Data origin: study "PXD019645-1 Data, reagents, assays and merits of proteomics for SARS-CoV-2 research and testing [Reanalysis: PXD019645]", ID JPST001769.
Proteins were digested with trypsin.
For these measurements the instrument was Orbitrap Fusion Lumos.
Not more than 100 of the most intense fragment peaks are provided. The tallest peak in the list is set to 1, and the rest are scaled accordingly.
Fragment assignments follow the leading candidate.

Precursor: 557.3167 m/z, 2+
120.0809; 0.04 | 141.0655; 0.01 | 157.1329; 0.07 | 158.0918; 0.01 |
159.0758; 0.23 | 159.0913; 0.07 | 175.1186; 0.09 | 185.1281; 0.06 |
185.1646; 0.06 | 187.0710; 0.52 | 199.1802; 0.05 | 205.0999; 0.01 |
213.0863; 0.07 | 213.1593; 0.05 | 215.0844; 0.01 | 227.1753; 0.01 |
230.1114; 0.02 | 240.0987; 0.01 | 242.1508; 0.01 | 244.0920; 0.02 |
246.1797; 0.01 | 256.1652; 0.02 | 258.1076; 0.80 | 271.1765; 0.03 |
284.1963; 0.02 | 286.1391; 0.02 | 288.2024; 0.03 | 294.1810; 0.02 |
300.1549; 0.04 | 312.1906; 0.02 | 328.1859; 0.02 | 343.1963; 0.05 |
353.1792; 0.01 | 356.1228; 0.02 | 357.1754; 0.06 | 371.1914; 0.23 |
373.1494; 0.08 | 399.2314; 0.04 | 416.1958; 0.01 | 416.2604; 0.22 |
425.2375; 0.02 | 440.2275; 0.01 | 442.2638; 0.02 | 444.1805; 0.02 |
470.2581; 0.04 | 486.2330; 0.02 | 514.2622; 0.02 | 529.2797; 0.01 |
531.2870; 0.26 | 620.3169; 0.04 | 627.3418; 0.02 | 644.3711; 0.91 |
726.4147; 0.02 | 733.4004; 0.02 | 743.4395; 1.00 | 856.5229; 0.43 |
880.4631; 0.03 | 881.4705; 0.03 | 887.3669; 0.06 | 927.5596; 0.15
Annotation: y1 +R 175.1186 | y2 +L 288.2024 | y3 +Q 416.2604 | y4 +D 531.2870 | y5 +L 644.3711 | y6 +V 743.4395 | y7 +L 856.5229 | y8 +A 927.5596 | b2 +DA 187.0710 | b3 +A 258.1076 | b4 +L 371.1914 | b5 +V 470.2581 | y1-NH3 158.0918 | y2-NH3 271.1765 | y3-NH3 399.2314 | y4-NH3 514.2622 | y5-NH3 627.3418 | y6-NH3 726.4147 | b3-H2O 240.0987 | b4-H2O 353.1792 | a2 159.0758 | a3 230.1114 | a4 343.1963 | a5 442.2638 | int AL-CO 157.1329 | int AL 185.1281 | int LV-CO 185.1646 | int LV 213.1593 | int QL 242.1508 | int DQ 244.0920 | int AAL 256.1652 | int ALV 284.1963 | int VLD 328.1859 | int LDQ 357.1754
Peptide call: DAALVLDQLR, probability 99%
Formula: C48H84N14O16
Matched intensity: 88%
Precursor neutral mass: 1112.619 Da
Residues whose order the peaks leave open: D1-A2